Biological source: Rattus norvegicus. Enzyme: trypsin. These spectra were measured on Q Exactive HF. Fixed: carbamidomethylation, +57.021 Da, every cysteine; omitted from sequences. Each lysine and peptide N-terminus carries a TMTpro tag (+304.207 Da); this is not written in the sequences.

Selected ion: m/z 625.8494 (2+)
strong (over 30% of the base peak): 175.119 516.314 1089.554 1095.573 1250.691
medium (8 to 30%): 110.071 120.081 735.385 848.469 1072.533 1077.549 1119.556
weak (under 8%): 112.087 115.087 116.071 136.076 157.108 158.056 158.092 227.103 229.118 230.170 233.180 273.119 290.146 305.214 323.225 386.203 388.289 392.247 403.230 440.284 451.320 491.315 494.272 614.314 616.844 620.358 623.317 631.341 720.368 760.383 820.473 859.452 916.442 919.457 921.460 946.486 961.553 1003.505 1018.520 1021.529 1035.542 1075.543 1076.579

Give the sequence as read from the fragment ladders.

At charge 2+, a precursor m/z of 625.8494 gives a neutral mass of 1249.684 Da.

y ladder as read from the C-terminus, with water plus a proton (19.018) as the base:
y1 175.119: +156.101 = R
y2 290.146: +115.027 = D
y3 403.230: +113.084 = L/I
y4 516.314: +113.084 = L/I
y5 631.341: +115.027 = D
y6 760.383: +129.042 = E
y7 859.452: +99.069 = V
Remainder from the last y ion to MH+: 391.24 = S with the terminal +304.21

For the b series, read from the N-terminus and start from a proton (1.007):
b1 392.247: +391.240 = S with the terminal +304.21
b2 491.315: +99.068 = V
b3 620.358: +129.043 = E
b4 735.385: +115.027 = D
b5 848.469: +113.084 = L/I
b6 961.553: +113.084 = L/I
b7 1076.579: +115.026 = D
From the final b ion to the whole peptide (MH+ minus water): 156.10 = R

Peptide: SVEDLLDR | calculated mass: 1249.684 Da. The masses do not tell L from I, so that choice is not read from the ladders.

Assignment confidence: very high, 99%
Peak identities:
ion	m/z
parent	1250.691
y1	175.119
y4	516.314
b4	735.385
b5	848.469
y5	631.341
b7	1076.579
y2-NH3	273.119
b3	620.358
y1-NH3	158.092
b1	392.247
b6	961.553
tag ion	305.214
b2	491.315
y7	859.452
y3-NH3	386.203
y2	290.146
imm R-NH3	112.087
y6	760.383
parent-H2O²⁺	616.844
a5	820.473
y3	403.230
y5-NH3	614.314
y1-H2O	157.108